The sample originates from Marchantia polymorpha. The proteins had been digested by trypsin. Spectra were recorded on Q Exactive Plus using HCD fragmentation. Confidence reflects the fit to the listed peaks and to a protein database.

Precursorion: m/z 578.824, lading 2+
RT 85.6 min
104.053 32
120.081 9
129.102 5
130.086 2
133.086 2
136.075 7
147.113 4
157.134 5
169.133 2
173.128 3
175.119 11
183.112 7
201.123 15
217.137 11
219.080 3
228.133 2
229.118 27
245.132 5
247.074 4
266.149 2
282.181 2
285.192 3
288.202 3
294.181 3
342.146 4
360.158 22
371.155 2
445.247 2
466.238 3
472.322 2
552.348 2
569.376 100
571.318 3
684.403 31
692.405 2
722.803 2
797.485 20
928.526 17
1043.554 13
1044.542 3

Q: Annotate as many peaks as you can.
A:
- y1 +R, 175.119
- y2 +L, 288.202
- y4 +AL, 472.322
- y5 +P, 569.376
- y5 2+, 285.192
- y6 +D, 684.403
- y7 +L, 797.485
- y8 +M, 928.526
- y9 +D, 1043.554
- b2 +LD, 229.118
- b3 +M, 360.158
- y5-NH3, 552.348
- b3-H2O, 342.146
- a2, 201.123
- internal ML-CO, 217.137
- internal DM-CO, 219.080
- internal ML, 245.132
- internal DM, 247.074
- internal PAL, 282.181
- imm. M, 104.053

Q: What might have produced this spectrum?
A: LDMLDPALLR
Confidence in the match: 0.99

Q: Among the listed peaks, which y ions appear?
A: y1, y2, y4, y5, y6, y7, y8 and y9.

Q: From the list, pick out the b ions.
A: b2 and b3.

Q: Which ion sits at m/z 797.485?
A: You are looking at y7 at m/z 797.485, which corresponds to the last 7 residues (LDPALLR), charge 1+.